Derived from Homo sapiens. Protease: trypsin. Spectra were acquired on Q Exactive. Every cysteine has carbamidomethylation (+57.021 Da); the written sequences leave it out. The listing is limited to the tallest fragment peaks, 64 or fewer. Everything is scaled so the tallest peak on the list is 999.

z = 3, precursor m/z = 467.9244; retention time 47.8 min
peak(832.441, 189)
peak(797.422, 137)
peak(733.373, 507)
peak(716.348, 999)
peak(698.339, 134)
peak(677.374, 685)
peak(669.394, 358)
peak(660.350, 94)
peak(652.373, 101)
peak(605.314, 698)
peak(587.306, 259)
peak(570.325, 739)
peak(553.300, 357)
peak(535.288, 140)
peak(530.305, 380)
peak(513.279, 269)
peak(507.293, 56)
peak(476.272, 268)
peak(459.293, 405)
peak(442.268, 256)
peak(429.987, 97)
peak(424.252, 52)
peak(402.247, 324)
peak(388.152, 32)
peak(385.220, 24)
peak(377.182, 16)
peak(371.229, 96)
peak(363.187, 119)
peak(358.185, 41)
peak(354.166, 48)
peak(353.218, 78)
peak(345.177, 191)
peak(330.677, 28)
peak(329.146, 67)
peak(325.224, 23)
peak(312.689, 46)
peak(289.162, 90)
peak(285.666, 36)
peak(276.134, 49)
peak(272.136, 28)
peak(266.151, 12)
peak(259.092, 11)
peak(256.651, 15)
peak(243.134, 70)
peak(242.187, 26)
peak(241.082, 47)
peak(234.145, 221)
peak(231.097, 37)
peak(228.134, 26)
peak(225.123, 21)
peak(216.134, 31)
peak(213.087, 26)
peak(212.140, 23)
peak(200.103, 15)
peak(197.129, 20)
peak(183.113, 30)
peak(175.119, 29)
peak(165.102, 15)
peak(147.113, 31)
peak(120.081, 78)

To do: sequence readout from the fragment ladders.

Precursor at m/z 467.9244 and 3+, hence neutral mass 1400.751 Da.

The y series goes from the C-terminus, and its starting value is water plus a proton (19.018):
y1 147.113: +128.095 = K
y2 234.145: +87.032 = S
y3 363.187: +129.042 = maybe E
y4 476.272: +113.085 = L/I
y5 605.314: +129.042 = E
y6 733.373: +128.059 = Q
y7 832.441: +99.068 = V
Whole peptide (MH+) minus the last y ion: 569.32 = a stretch that the mass alone does not identify

b series, N-terminal residue first, counted from a proton (1.007):
b2 242.187: +241.180 = perhaps K + L/I (order unknown)
b3 371.229: +129.042 = E
b4 442.268: +71.039 = A
b5 570.325: +128.057 = Q
b6 669.394: +99.069 = V

These singly charged ions give only part of the sequence: [gap 241.180]EAQVQEL[gap 129.042]SK. Any L could be I.

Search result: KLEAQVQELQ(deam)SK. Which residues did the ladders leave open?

241.180 = KL (calculated 241.179)
129.042 = Q(deam) (calculated 129.043)
Its calculated mass is 1400.751 Da, and the precursor gives 1400.751.

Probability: 0.99
Labelled peaks:
y6-NH3: 716.35
b5: 570.33
y5: 605.31
y6: 733.37
b6: 669.39
b5-NH3: 553.30
y4: 476.27
y5-H2O: 587.31
b4: 442.27
y2: 234.15
y3-H2O: 345.18
y7: 832.44
y3: 363.19
b6-NH3: 652.37
b3: 371.23
b3-H2O: 353.22
internal-LE: 243.13
internal-EAQ: 329.15
b4-H2O: 424.25
y6-H2O++: 358.19
b5++: 285.67
y2-H2O: 216.13
y1: 147.11
b2: 242.19
internal-QV: 228.13
internal-LE-H2O: 225.12
internal-AQ: 200.10